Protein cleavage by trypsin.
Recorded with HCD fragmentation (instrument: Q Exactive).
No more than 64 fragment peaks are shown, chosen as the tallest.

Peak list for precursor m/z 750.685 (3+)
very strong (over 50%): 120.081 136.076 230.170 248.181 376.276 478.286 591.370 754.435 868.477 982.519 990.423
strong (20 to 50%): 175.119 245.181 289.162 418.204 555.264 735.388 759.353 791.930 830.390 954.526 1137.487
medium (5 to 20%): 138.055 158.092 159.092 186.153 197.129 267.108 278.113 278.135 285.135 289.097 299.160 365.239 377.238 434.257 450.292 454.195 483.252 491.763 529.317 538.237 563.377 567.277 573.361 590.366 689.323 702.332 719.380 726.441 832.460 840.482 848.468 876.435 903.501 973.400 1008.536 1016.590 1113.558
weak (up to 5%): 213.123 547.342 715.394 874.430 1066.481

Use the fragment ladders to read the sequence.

With a charge of 3+, the precursor at m/z 750.685 amounts to 2249.033 Da as a neutral molecule.

y ladder (C-terminus first), start = water + proton (19.018):
y1 175.119: +156.101 = R
y? 289.162: +114.043 = a gap consistent with N, or G + G
y? 418.204: +129.042 = E
y? 555.264: +137.060 = H
y? 702.332: +147.068 = F
y? 759.353: +57.021 = G
y? 830.390: +71.037 = A
y? 990.423: +160.033 = C(+57.02)
y? 1137.487: +147.064 = F
From the last y ion to the intact peptide (MH+): 1112.55 = a gap, left open

b ladder as read from the N-terminus, with a proton (1.007) as the base:
b1 377.238: +376.231 = F with the terminal +229.16
b2 478.286: +101.048 = T
b3 591.370: +113.084 = L/I
b4 754.435: +163.065 = Y
b5 868.477: +114.042 = N
b6 982.519: +114.042 = N
b7 1113.558: +131.039 = M

Together the steps give [+229.1629]-FTLYNNMFC[+57.0215]AGFHE[114.043 Da]R, with each open stretch written as its mass. Mass does not tell L from I, so L stands for either.

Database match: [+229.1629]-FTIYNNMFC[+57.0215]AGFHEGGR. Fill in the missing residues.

114.043 Da is GG, whose residues add up to 114.043.
Calculated mass 2249.035 Da; observed 2249.033 Da.

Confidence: 0.99
Peak annotations:
175.119 y1+
289.162 y3+
418.204 y4+
555.264 y5+
278.135 y5++
702.332 y6+
759.353 y7+
830.390 y8+
990.423 y9+
1137.487 y10+
377.238 b1+
478.286 b2+
591.370 b3+
754.435 b4+
868.477 b5+
982.519 b6+
1113.558 b7+
158.092 y1-NH3+
538.237 y5-NH3+
973.400 y9-NH3+
573.361 b3-H2O+
450.292 a2+
563.377 a3+
726.441 a4+
840.482 a5+
954.526 a6+
267.108 int(HE)
278.113 int(YN)
285.135 int(FH)
289.097 int(C[+57.0215]AG)
120.081 Imm-F
136.076 Imm-Y
230.170 cleaved tag